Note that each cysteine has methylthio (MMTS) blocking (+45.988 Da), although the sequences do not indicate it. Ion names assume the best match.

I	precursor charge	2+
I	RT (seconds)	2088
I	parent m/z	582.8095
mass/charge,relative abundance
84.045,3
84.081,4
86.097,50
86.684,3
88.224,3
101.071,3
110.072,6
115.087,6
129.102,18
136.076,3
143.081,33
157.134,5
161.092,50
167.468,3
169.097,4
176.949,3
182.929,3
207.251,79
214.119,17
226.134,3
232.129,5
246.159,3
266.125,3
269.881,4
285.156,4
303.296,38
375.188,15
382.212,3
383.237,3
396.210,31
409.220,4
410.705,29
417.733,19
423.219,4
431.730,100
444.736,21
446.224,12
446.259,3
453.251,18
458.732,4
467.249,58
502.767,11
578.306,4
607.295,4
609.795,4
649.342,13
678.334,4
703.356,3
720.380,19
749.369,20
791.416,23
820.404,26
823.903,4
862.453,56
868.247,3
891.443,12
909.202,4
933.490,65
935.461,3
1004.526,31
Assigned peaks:
161.092	y2 +AA
232.129	y3 +A
578.306	b5
649.342	b6 +A
720.380	b7 +A
791.416	b8 +A
396.210	b8^2
862.453	b9 +A
431.730	b9^2
933.490	b10 +A
467.249	b10^2
1004.526	b11 +A
502.767	b11^2
143.081	y2-H2O
214.119	y3-H2O
285.156	y4-H2O
703.356	b7-NH3
423.219	b9-NH3^2
458.732	b10-NH3^2
157.134	a2
266.125	internal QH
84.045	immonium Q-NH3
86.097	immonium L/I
101.071	immonium Q
110.072	immonium H
Proposed peptide: LAQQHAAAAAAAA (99%)
Modified residues: none; Chemical formula: C49H81N17O16; Share of listed intensity explained: 61%; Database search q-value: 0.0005; From protein: F-box-like/WD repeat-containing protein TBL1XR1 (Tbl1xr1, Q8BHJ5); Residues: 103-115; Taxon: Mus musculus; Measured neutral mass: 1163.604 Da; Termini: one end was not made by the enzyme; Residues whose order the peaks leave open: L1-H5

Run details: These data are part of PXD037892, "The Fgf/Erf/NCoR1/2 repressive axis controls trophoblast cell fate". In terms of species, the sample is from Mus musculus. Peptides were generated by digestion with trypsin. Fragmentation = HCD.